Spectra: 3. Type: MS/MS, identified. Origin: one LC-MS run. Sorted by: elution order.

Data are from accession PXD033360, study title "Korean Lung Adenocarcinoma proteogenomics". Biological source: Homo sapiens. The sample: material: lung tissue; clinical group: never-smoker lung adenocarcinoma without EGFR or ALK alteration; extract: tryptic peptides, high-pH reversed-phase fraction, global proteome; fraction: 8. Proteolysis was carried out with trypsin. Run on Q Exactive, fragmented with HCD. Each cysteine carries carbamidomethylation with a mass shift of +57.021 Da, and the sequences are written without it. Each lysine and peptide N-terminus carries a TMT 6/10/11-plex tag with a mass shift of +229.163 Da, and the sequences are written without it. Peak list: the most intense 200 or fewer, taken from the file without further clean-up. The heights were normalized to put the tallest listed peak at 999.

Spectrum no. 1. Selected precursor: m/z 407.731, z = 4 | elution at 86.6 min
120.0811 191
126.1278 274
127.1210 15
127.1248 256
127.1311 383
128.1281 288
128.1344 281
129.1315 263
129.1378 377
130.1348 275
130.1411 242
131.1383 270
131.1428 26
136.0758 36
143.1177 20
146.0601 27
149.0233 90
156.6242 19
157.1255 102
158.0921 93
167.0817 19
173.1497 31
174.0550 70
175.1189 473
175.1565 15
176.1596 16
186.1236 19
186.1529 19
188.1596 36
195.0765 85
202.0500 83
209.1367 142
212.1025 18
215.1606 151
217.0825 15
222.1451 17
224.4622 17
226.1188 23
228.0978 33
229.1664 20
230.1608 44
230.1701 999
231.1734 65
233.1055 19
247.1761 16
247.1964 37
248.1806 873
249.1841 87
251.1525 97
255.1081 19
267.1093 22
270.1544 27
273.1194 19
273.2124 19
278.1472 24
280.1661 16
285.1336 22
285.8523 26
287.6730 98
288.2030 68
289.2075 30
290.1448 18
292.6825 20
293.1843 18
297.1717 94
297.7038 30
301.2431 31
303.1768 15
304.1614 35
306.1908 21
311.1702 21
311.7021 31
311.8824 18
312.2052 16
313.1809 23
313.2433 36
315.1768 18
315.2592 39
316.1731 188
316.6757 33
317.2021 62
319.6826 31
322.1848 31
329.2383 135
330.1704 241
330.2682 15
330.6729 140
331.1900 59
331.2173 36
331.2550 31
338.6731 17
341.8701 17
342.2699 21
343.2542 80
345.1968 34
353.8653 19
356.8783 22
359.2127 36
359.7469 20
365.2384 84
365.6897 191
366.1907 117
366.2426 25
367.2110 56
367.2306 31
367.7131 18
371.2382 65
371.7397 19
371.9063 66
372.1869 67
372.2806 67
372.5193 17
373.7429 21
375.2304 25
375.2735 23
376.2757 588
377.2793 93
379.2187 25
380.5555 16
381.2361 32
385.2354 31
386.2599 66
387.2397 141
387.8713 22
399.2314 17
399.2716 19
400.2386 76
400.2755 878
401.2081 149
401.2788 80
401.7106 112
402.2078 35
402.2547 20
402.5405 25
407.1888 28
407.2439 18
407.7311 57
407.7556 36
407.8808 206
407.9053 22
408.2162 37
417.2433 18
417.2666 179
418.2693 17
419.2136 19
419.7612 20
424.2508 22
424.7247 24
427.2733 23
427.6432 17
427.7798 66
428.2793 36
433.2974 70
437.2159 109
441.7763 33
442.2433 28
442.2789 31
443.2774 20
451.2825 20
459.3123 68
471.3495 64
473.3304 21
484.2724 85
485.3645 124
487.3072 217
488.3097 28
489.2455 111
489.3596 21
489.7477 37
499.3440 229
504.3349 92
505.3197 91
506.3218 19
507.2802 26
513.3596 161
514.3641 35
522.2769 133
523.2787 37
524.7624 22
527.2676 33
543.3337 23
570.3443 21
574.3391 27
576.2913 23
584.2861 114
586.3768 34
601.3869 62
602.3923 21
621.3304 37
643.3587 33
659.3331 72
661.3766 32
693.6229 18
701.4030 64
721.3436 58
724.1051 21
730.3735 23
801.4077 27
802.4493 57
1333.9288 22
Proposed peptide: EYHAAPQPQK via the M+1 peak
Assignment confidence: 0.99
Mods: only the fixed ones | Elemental formula: C68[13C]8H117N17[15N]2O20
Explained peaks: 230.1701 [whole tag], 376.2757 [y1], 127.1311 [reporter], 129.1378 [reporter], 128.1281 [reporter], 128.1344 [reporter], 130.1348 [reporter], 126.1278 [reporter], 131.1383 [reporter], 129.1315 [reporter], 127.1248 [reporter], 130.1411 [reporter], 330.1704 [b3^2], 487.3072 [y2-NH3], 365.6897 [b4^2], 401.2081 [b5^2], 330.6729 [b3^2 isotope], 522.2769 [b2], 366.1907 [b4^2 isotope], 401.7106 [b5^2 isotope], 377.2793 [y1 isotope], 504.3349 [y2], 659.3331 [b3], 231.1734 [whole tag isotope], 601.3869 [y3], 523.2787 [b2 isotope], 359.2127 [b1], 136.0758 [imm(Y)], 331.2173 [a1], 488.3097 [y2-NH3 isotope], 801.4077 [b5], 131.1428 [reporter], 730.3735 [b4], 602.3923 [y3 isotope], 292.6825 [y3-NH3^2], 293.1843 [y3-NH3^2 isotope], 127.1210 [reporter]

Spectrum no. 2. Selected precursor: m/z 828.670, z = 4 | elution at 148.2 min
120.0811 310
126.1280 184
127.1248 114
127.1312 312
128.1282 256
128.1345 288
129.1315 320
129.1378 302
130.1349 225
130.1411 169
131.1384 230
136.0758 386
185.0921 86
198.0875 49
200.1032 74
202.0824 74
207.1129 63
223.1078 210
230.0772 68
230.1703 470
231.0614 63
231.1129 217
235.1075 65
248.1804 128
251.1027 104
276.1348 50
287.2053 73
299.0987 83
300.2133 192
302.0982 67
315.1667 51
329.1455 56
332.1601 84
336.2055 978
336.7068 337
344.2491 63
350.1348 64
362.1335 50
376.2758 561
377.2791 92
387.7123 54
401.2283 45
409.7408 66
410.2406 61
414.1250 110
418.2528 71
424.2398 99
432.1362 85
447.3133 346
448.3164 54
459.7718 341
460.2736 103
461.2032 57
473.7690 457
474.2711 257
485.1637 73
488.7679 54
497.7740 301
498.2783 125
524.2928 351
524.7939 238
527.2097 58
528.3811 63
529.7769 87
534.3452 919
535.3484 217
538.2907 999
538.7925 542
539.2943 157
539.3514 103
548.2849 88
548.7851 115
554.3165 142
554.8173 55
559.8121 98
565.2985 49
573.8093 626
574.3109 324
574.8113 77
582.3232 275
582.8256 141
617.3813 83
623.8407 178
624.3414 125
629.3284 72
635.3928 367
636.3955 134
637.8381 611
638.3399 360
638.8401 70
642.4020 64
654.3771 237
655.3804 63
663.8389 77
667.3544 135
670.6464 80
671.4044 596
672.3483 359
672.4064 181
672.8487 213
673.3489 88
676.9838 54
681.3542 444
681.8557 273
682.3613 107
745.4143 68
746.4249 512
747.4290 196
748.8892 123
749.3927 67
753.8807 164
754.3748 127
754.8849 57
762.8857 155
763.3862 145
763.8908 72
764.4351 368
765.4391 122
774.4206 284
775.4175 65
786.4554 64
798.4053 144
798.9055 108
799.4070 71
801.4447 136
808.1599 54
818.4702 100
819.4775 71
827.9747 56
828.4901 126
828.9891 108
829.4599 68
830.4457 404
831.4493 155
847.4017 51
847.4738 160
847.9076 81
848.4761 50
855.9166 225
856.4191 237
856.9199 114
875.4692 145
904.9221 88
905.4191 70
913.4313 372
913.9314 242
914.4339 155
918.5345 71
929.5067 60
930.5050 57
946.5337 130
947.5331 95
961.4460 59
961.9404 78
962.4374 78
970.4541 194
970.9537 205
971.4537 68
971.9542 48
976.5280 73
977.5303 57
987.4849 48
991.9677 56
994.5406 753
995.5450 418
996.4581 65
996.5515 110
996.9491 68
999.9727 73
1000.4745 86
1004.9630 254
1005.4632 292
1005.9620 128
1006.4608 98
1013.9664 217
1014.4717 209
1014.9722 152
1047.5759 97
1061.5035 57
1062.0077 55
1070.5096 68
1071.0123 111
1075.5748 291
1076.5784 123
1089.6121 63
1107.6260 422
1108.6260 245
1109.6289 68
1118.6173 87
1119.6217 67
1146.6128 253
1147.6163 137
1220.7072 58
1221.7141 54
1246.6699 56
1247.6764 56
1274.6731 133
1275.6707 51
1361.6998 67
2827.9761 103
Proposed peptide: RAVDFQEAQSYADDNSLLFM[Oxidation]ETSAK via the M+1 peak
Assignment confidence: 0.90
Mods: oxidation on M20 | Elemental formula: C138[13C]8H226N34[15N]2O49S
Explained peaks: 538.2907 [b7^2], 336.2055 [b4^2], 534.3452 [y3], 994.5406 [y7-CH4SO], 573.8093 [b8^2], 637.8381 [b9^2], 671.4044 [b4], 376.2758 [y1], 538.7925 [b7^2 isotope], 746.4249 [y5-H2O], 230.1703 [whole tag], 473.7690 [b6^2], 681.3542 [b10^2], 1107.6260 [y8-CH4SO], 995.5450 [y7-CH4SO isotope], 136.0758 [imm(Y)], 913.4313 [b14^2], 764.4351 [y5], 635.3928 [y4], 638.3399 [b9^2 isotope], 672.3483 [b10-H2O^2], 447.3133 [y2], 336.7068 [b4^2 isotope], 574.3109 [b8^2 isotope], 129.1315 [reporter], 127.1312 [reporter], 120.0811 [imm(F)], 129.1378 [reporter], 497.7740 [y7-CH4SO^2], 1005.4632 [b16-H2O^2 isotope], 1075.5748 [b7], 128.1345 [reporter], 681.8557 [b10^2 isotope], 474.2711 [b6^2 isotope], 128.1282 [reporter], 1004.9630 [b16-H2O^2], 1146.6128 [b8], 1108.6260 [y8-CH4SO isotope], 913.9314 [b14^2 isotope], 654.3771 [b4-NH3], 856.4191 [b13^2 isotope], 131.1384 [reporter], 130.1349 [reporter], 855.9166 [b13^2], 535.3484 [y3 isotope], 1013.9664 [b16^2], 672.8487 [b10-H2O^2 isotope], 223.1078 [SY-CO internal], 1014.4717 [b16^2 isotope], 970.9537 [b15^2 isotope], 747.4290 [y5-H2O isotope], 970.4541 [b15^2], 126.1280 [reporter], 672.4064 [b4 isotope], 130.1411 [reporter], 753.8807 [b11-H2O^2], 847.4738 [y6-CH4SO], 539.2943 [b7^2 2nd isotope], 914.4339 [b14^2 2nd isotope], 762.8857 [b11^2], 1014.9722 [b16^2 2nd isotope], 763.3862 [b11^2 isotope], 798.4053 [b12^2], 1147.6163 [b8 isotope], 801.4447 [b5-NH3], 636.3955 [y4 isotope], 1274.6731 [b9], 946.5337 [b6], 1005.9620 [b16-H2O^2 2nd isotope], 498.2783 [y7-CH4SO^2 isotope], 1076.5784 [b7 isotope], 765.4391 [y5 isotope], 856.9199 [b13^2 2nd isotope], 127.1248 [reporter], 1071.0123 [b17^2 isotope], 996.5515 [y7-CH4SO 2nd isotope], 798.9055 [b12^2 isotope], 682.3613 [b10^2 2nd isotope], 251.1027 [SY internal], 539.3514 [b3-NH3], 818.4702 [b5], 1006.4608 [b16-H2O^2 3rd isotope], 1047.5759 [a7], 947.5331 [b6 isotope], 377.2791 [y1 isotope], 904.9221 [b14-NH3^2], 673.3489 [b10-H2O^2 2nd isotope], 1118.6173 [a8], 529.7769 [y7^2], 432.1362 [DDNS internal], 617.3813 [y4-H2O], 847.9076 [b13-NH3^2 isotope], 962.4374 [b15-NH3^2 isotope], 961.9404 [b15-NH3^2], 574.8113 [b8^2 2nd isotope], 200.1032 [AQ internal], 202.0824 [NS internal], 629.3284 [b9-NH3^2], 763.8908 [b11^2 2nd isotope], 799.4070 [b12^2 2nd isotope], 918.5345 [a6], 819.4775 [b5 isotope], 905.4191 [b14-NH3^2 isotope], 638.8401 [b9^2 2nd isotope], 1109.6289 [y8-CH4SO 2nd isotope], 230.0772 [DN internal], 971.4537 [b15^2 2nd isotope], 1070.5096 [b17^2], 1119.6217 [a8 isotope], 1361.6998 [b10], 302.0982 [ADD internal], 409.7408 [b5^2], 235.1075 [YA internal], 350.1348 [YAD internal], 528.3811 [a3], 231.0614 [DD internal], 207.1129 [YA-CO internal], 655.3804 [b4-NH3 isotope], 410.2406 [b5^2 isotope], 929.5067 [b6-NH3], 961.4460 [b15-H2O^2], 1220.7072 [y9-CH4SO], 1061.5035 [b17-H2O^2], 930.5050 [b6-NH3 isotope], 329.1455 [QEA internal], 1246.6699 [a9], 1247.6764 [a9 isotope], 1062.0077 [b17-H2O^2 isotope], 1221.7141 [y9-CH4SO isotope], 448.3164 [y2 isotope], 847.4017 [b13-NH3^2], 315.1667 [NSL internal], 1275.6707 [b9 isotope], 276.1348 [FQ internal], 848.4761 [y6-CH4SO isotope], 565.2985 [b8-NH3^2], 971.9542 [b15^2 3rd isotope], 401.2283 [b5-NH3^2]

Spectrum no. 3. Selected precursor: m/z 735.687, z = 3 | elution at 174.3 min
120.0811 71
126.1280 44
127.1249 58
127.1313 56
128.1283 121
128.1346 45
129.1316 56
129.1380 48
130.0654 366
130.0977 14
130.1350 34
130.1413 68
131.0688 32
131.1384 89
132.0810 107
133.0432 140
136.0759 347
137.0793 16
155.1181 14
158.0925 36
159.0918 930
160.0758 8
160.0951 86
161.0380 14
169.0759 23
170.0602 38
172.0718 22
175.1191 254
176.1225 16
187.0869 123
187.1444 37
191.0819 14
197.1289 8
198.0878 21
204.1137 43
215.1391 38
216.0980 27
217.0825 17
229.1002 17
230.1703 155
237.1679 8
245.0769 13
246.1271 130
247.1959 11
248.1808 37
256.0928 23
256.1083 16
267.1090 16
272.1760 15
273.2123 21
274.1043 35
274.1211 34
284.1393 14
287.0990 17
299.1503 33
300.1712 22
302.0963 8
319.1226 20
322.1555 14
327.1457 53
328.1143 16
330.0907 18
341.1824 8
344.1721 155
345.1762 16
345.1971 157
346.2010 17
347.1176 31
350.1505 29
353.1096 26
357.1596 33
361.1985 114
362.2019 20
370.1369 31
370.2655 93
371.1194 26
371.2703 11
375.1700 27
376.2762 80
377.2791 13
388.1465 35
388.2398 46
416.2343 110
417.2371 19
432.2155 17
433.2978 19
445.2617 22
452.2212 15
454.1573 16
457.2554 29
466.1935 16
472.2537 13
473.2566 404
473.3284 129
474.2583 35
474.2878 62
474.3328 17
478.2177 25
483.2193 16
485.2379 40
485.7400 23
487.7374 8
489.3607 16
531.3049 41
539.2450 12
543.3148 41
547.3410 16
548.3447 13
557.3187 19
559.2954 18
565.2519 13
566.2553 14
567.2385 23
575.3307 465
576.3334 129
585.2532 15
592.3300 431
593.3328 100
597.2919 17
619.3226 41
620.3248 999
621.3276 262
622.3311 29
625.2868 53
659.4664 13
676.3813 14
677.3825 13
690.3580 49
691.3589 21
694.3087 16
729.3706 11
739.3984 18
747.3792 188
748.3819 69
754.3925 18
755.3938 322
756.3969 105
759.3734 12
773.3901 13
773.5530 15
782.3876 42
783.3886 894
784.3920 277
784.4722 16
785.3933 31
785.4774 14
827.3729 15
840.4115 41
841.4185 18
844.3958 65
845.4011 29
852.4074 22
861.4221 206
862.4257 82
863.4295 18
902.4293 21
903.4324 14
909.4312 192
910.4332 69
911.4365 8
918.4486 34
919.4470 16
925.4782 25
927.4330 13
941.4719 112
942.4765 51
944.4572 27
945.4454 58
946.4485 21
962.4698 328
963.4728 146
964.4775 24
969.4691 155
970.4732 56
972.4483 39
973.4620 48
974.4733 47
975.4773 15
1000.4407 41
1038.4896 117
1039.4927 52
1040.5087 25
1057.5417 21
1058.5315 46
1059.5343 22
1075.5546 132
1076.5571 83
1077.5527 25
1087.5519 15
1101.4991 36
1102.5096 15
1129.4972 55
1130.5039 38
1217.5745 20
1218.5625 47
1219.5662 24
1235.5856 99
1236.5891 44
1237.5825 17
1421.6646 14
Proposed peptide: DAGFYWCLTNGDTLWR via the M+1 peak
Assignment confidence: 0.99
Mods: only the fixed ones | Elemental formula: C98[13C]4H143N24[15N]O28S
Explained peaks: 620.3248 [b4], 159.0918 [imm(W)], 783.3886 [b5], 575.3307 [y4], 592.3300 [a4], 473.2566 [b3], 136.0759 [imm(Y)], 962.4698 [y8], 755.3938 [a5], 784.3920 [b5 isotope], 621.3276 [b4 isotope], 175.1191 [y1], 861.4221 [y7], 747.3792 [y6], 345.1971 [b1], 344.1721 [y2-NH3], 230.1703 [whole tag], 969.4691 [b6], 963.4728 [y8 isotope], 133.0432 [imm(C(cam))], 1075.5546 [y9], 246.1271 [CL-CO internal], 576.3334 [y4 isotope], 128.1283 [reporter], 361.1985 [y2], 941.4719 [a6], 416.2343 [b2], 756.3969 [a5 isotope], 593.3328 [a4 isotope], 1235.5856 [y10], 131.1384 [reporter], 160.0951 [imm(W) isotope], 1076.5571 [y9 isotope], 862.4257 [y7 isotope], 120.0811 [imm(F)], 748.3819 [y6 isotope], 130.1413 [reporter], 844.3958 [y7-NH3], 474.2878 [y3], 945.4454 [y8-NH3], 127.1249 [reporter], 127.1313 [reporter], 970.4732 [b6 isotope], 129.1316 [reporter], 1129.4972 [b7], 942.4765 [a6 isotope], 690.3580 [y5], 129.1380 [reporter], 1218.5625 [y10-NH3], 388.2398 [a2], 1058.5315 [y9-NH3], 128.1346 [reporter], 126.1280 [reporter], 1236.5891 [y10 isotope], 1130.5039 [b7 isotope], 215.1391 [LT internal], 187.1444 [LT-CO internal], 1101.4991 [a7], 158.0925 [y1-NH3], 474.2583 [b3 isotope], 388.1465 [TNGD internal], 274.1043 [GDT internal], 274.1211 [CL internal], 130.1350 [reporter], 357.1596 [CLT-H2O internal], 785.3933 [b5 2nd isotope], 347.1176 [WC internal], 350.1505 [YW internal], 845.4011 [y7-NH3 isotope], 622.3311 [b4 2nd isotope], 457.2554 [y3-NH3], 216.0980 [TN internal], 375.1700 [CLT internal], 944.4572 [y8-H2O], 1077.5527 [y9 2nd isotope], 1219.5662 [y10-NH3 isotope], 964.4775 [y8 2nd isotope], 256.0928 [GDT-H2O internal], 445.2617 [a3], 300.1712 [LW internal], 1059.5343 [y9-NH3 isotope], 172.0718 [NG internal], 1057.5417 [y9-H2O], 198.0878 [TN-H2O internal], 691.3589 [y5 isotope], 946.4485 [y8-NH3 isotope], 362.2019 [y2 isotope], 319.1226 [WC-CO internal], 1217.5745 [y10-H2O], 417.2371 [b2 isotope], 557.3187 [y4-H2O], 863.4295 [y7 2nd isotope], 1237.5825 [y10 2nd isotope], 346.2010 [b1 isotope], 287.0990 [NGD internal], 217.0825 [DT internal], 137.0793 [imm(Y) isotope], 176.1225 [y1 isotope], 345.1762 [y2-NH3 isotope], 1102.5096 [a7 isotope], 272.1760 [LW-CO internal], 322.1555 [YW-CO internal], 1421.6646 [y11], 729.3706 [y6-H2O], 197.1289 [LT-H2O internal]